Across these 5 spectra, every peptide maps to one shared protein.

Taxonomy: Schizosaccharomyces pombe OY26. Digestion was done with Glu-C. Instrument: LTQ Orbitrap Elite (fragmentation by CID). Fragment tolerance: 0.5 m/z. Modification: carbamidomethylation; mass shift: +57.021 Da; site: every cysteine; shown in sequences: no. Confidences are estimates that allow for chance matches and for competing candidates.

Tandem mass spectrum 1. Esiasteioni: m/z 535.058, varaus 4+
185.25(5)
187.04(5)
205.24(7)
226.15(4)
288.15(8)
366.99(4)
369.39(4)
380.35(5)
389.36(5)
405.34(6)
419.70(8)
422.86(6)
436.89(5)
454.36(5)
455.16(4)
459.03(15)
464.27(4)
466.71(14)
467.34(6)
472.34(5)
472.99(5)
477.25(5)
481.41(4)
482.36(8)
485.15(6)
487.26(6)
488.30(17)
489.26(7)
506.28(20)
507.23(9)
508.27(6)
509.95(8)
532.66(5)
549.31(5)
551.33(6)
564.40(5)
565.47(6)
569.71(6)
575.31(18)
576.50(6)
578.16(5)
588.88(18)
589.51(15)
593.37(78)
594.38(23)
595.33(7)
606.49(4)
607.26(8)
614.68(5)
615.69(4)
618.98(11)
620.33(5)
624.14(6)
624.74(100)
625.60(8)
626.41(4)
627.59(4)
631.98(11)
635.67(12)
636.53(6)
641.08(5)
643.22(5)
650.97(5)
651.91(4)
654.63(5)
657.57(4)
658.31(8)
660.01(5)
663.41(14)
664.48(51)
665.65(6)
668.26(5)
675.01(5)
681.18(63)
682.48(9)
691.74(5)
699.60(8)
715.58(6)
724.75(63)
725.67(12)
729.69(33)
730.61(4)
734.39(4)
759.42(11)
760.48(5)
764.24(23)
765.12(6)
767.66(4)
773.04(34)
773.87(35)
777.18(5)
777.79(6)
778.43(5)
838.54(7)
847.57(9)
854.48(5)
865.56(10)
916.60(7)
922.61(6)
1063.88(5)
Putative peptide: RFTTSPSLAIPKALKHAGIE
Chance of being right: 99%
Fragment ions:
mz,ion
838.54,y8
588.88,y11 2+ +IPK
624.74,y12 2+ +A
681.18,y13 2+ +L
724.75,y14 2+ +S
773.04,y15 2+ +P
405.34,b3 +RFT
506.28,b4 +T
593.37,b5 +S
664.48,b19 3+
488.30,b4-H2O
575.31,b5-H2O
759.42,b7-H2O
507.23,b4 iso1
576.50,b5-H2O iso1
594.38,b5 iso1
760.48,b7-H2O iso1

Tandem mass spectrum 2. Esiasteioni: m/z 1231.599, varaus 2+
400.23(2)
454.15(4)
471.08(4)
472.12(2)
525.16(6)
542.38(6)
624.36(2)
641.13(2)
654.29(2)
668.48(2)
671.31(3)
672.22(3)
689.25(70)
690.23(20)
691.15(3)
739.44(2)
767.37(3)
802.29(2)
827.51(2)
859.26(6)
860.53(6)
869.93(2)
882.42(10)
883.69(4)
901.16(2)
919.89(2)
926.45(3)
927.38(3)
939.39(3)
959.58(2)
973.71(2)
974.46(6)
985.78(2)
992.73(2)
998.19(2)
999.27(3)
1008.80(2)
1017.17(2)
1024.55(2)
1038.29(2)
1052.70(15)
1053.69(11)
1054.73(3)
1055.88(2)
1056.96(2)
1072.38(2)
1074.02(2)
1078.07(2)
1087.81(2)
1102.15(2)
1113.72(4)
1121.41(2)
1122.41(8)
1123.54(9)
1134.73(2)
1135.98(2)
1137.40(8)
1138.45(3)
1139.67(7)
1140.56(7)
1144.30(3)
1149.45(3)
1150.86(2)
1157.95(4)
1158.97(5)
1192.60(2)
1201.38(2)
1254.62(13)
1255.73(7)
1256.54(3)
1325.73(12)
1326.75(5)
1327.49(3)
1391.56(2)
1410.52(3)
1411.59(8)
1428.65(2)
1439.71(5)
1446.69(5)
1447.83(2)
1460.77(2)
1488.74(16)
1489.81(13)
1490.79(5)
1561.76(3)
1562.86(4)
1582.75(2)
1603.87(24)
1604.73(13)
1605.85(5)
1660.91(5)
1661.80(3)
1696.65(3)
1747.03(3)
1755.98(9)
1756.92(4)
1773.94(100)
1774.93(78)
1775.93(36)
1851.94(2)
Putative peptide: LVDGLLRDGLSDAYDGLPMGNAAE
Chance of being right: 99%
Fragment ions:
mz,ion
689.25,y7
802.29,y8 +L
859.26,y9 +G
974.46,y10 +D
1137.40,y11 +Y
1410.52,y14 +SDA
1851.94,y18
926.45,y18 2+
767.37,b7
882.42,b8 +D
939.39,b9 +G
1052.70,b10 +L
1139.67,b11 +S
1254.62,b12 +D
1325.73,b13 +A
1488.74,b14 +Y
1603.87,b15 +D
1660.91,b16 +G
1773.94,b17 +L
671.31,y7-H2O
672.22,y7-NH3
1755.98,b17-H2O
1024.55,a10
690.23,y7 iso1
1053.69,b10 iso1
1138.45,y11 iso1
1140.56,b11 iso1
1255.73,b12 iso1
1326.75,b13 iso1
1489.81,b14 iso1
1604.73,b15 iso1
1661.80,b16 iso1
1774.93,b17 iso1

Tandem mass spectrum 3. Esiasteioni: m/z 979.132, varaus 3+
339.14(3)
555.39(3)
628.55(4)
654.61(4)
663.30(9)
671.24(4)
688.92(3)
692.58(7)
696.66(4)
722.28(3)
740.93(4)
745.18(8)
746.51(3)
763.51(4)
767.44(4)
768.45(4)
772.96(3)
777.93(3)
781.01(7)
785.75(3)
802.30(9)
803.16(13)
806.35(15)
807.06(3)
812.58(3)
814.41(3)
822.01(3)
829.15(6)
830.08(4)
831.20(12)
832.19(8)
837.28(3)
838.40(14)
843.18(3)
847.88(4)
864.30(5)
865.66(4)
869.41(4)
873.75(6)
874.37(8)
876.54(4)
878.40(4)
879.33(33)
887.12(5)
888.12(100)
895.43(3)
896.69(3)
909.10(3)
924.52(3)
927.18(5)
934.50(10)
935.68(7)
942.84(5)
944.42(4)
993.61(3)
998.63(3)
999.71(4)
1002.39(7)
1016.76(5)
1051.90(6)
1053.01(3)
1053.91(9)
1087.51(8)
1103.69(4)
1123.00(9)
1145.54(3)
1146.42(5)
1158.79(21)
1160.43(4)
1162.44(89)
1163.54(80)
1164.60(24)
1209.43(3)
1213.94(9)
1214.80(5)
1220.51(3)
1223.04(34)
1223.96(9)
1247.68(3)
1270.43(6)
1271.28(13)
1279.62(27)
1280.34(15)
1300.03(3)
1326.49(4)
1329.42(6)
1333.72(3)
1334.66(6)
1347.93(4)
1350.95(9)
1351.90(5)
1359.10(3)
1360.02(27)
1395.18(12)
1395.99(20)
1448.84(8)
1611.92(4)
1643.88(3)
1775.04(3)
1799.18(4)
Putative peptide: LVDGLLRDGLSDAYDGLPMGNAAELCAE
Chance of being right: 99%
Fragment ions:
mz,ion
763.51,y7
934.50,y9 +GN
1162.44,y11 +PM
767.44,b7
663.30,b13 2+
745.18,b14 2+ +Y
802.30,b15 2+ +D
831.20,b16 2+ +G
1123.00,b22 2+
1223.04,b24 2+ +AE
1279.62,b25 2+ +L
1359.10,b26 2+ +C
1350.95,b26-NH3 2+
1213.94,b24-H2O 2+ or b24-NH3 2+
935.68,y9 iso1
1163.54,y11 iso1

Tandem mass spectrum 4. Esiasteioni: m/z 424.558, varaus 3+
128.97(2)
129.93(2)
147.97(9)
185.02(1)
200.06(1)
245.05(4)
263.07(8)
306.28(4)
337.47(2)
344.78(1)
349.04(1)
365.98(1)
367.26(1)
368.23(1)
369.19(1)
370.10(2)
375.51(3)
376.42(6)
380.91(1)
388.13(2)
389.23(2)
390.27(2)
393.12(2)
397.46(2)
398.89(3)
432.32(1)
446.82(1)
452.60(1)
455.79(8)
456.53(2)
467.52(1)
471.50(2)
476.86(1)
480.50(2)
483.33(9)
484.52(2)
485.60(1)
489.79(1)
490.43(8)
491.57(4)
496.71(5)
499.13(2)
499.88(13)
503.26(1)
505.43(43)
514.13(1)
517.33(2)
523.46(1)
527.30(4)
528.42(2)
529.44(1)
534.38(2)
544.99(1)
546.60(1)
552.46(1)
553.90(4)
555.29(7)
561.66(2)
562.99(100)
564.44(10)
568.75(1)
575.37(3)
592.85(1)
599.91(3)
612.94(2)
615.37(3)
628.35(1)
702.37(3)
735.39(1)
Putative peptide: RVNIKPSDVDE
Chance of being right: 99%
Fragment ions:
mz,ion
147.97,y1 +E
263.07,y2 +D
564.44,y5 +SDV
483.33,b4
306.28,b5 2+ +K
455.79,b8 2+ +PSD
505.43,b9 2+ +V
562.99,b10 2+ +D
245.05,y2-H2O
499.88,y9-H2O 2+
484.52,b4 iso1

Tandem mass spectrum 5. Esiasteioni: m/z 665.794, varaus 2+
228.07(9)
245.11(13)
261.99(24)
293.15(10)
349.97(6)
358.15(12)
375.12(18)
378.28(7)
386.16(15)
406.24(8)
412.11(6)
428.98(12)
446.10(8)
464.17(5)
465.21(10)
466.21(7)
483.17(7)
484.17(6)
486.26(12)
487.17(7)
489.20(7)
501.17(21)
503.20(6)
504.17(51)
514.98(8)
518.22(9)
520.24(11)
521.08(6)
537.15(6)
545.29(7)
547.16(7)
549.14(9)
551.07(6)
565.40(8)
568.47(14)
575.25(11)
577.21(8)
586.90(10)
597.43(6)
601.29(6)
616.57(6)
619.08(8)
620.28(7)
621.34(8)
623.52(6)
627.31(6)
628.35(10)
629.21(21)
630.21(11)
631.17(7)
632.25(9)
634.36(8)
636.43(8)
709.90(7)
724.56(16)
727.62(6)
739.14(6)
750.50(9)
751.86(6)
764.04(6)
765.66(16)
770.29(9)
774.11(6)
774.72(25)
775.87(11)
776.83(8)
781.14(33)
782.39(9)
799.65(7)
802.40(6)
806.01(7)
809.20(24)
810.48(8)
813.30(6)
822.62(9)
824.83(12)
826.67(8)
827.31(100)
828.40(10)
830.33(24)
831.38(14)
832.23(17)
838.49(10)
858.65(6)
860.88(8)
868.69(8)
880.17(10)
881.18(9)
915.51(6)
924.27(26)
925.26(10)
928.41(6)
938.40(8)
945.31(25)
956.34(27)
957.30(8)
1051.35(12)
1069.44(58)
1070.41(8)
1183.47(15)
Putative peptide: ASQVDYYEINE
Chance of being right: 99%
Fragment ions:
mz,ion
261.99,y2 +NE
375.12,y3 +I
504.17,y4 +E
830.33,y6 +YY
945.31,y7 +D
386.16,b4
501.17,b5 +D
827.31,b7 +YY
956.34,b8 +E
1069.44,b9 +I
1183.47,b10 +N
813.30,y6-NH3
483.17,b5-H2O
809.20,b7-H2O
938.40,b8-H2O
1051.35,b9-H2O
358.15,a4 or y3-NH3
828.40,b7 iso1
831.38,y6 iso1
957.30,b8 iso1
1070.41,b9 iso1

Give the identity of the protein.
Acetyl-CoA acetyltransferase (erg10, Q9UQW6).

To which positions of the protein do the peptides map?
RVNIKPSDVDE (42-52), LVDGLLRDGLSDAYDGLPMGNAAE (141-164), LVDGLLRDGLSDAYDGLPMGNAAELCAE (141-168), RFTTSPSLAIPKALKHAGIE (290-309), ASQVDYYEINE (310-320).

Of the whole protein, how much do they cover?
Covered: 70 of 395 residues = 18%.